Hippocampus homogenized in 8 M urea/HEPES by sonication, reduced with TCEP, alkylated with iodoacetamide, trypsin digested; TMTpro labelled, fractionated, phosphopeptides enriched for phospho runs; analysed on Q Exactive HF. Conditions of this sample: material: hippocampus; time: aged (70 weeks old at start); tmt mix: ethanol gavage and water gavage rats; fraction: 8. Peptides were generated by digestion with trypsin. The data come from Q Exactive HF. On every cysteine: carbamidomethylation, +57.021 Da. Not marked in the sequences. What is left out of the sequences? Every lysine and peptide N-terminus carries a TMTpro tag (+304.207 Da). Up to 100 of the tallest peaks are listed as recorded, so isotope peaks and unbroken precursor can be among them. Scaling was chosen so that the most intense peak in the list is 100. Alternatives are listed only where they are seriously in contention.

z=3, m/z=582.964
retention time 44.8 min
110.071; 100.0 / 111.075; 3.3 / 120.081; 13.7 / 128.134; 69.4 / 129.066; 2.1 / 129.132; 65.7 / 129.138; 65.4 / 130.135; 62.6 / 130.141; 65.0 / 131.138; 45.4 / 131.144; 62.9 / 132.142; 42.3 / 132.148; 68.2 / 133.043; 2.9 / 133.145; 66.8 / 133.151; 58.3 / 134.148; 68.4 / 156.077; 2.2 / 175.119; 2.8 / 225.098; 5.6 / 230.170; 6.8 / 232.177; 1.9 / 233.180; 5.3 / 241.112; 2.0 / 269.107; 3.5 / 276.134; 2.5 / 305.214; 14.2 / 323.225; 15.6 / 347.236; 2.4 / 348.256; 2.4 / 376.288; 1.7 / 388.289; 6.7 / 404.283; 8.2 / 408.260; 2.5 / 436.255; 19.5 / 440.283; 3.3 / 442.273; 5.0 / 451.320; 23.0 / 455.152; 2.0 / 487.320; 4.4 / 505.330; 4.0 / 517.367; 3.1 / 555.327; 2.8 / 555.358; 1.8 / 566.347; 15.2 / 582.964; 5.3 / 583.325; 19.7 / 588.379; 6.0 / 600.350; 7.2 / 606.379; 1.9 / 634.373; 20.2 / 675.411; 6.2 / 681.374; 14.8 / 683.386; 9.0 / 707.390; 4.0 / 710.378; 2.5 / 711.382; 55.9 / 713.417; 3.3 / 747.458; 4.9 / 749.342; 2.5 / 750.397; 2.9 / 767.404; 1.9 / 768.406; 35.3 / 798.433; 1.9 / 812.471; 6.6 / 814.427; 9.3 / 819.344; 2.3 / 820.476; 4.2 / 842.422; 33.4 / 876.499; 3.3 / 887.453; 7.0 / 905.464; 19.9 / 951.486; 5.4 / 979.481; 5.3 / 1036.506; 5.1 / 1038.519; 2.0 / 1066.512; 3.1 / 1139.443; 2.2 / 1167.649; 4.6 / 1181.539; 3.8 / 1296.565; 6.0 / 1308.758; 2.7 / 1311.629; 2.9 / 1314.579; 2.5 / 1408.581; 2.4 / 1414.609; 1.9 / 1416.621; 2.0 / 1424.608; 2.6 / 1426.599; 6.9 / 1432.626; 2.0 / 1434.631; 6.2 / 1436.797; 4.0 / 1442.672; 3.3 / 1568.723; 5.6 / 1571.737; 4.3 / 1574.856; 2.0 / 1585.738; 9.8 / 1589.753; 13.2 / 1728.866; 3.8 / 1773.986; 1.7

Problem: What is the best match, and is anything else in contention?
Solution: MFQMHSDDK, probability 0.99

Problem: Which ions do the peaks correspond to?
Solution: imm. H 110.071, imm. H M+1 111.075, imm. F 120.081, reporter ion 128.134, reporter ion 129.132, reporter ion 129.138, reporter ion 130.135, reporter ion 130.141, reporter ion 131.138, reporter ion 131.144, reporter ion 132.142, reporter ion 132.148, reporter ion 133.145, reporter ion 133.151, reporter ion 134.148, int(HS) 225.098, int(MH-CO) 241.112, int(MH) 269.107, int(FQ) 276.134, whole tag 305.214, a1 408.260, b1 436.255, y1 451.320, int(HSDD) 455.152, a2 555.327, y2 566.347, prec^3 582.964, y3 681.374, a3 683.386, b3 711.382, y4-H2O 750.397, y4 768.406, a4 814.427, b4 842.422, y5-H2O 887.453, y5 905.464, a5 951.486, b5 979.481, y6 1036.506, a6 1038.519, b6 1066.512, b7 1181.539, b8 1296.565, y8 1311.629

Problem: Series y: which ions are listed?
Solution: y1, y2, y3, y4, y5, y6 and y8.

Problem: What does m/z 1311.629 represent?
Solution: Peak m/z 1311.629 -> y8: the last 8 residues (FQMHSDDK), charge 1+.